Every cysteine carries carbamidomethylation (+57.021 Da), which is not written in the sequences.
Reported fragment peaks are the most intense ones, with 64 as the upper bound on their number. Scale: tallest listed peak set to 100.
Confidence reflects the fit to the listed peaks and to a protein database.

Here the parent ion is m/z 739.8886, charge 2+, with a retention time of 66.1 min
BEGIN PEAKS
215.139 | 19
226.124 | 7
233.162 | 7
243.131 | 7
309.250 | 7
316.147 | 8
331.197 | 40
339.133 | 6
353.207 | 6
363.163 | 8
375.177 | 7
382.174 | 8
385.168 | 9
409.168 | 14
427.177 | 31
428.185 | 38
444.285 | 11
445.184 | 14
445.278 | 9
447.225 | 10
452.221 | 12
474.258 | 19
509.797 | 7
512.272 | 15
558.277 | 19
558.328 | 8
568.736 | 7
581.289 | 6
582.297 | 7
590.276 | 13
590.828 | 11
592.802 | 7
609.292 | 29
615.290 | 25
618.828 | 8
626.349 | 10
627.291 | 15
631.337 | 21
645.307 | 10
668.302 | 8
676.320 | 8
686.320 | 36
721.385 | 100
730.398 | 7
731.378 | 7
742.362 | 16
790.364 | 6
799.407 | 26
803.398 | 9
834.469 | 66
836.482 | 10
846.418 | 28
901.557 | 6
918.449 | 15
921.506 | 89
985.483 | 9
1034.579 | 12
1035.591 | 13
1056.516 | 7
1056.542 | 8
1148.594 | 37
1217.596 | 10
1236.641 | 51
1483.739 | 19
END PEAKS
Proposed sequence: EISDLSIYNLPSK - secure, 99%
Modified residues: none | Formula: C66H107N15O23 | Mass error: -2.6 ppm | Backbone bonds with an ion: 8 of 12 | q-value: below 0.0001 | Protein: Protein SCO1/2 (SAMN05444388_105162, A0A1M5NXQ7) | Position in protein: 33-45 | Protein's organism: Flavobacterium johnsoniae | Order not fixed by the main ion series: E1-I2, S3-D4, P11-K13
Labelled peaks: 331.20 y3, 444.29 y4, 558.33 y5, 721.39 y6, 834.47 y7, 921.51 y8, 1034.58 y9, 1236.64 y11, 618.83 y11^2, 243.13 b2, 558.28 b5, 645.31 b6, 1148.59 b10, 427.18 b4-H2O, 627.29 b6-H2O, 215.14 a2, 731.38 p-NH3^2, 1035.59 y9 13C

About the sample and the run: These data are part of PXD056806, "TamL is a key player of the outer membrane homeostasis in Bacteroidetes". Organism(s): Flavobacterium johnsoniae. For digestion, trypsin was used. Acquisition instrument: timsTOF Pro.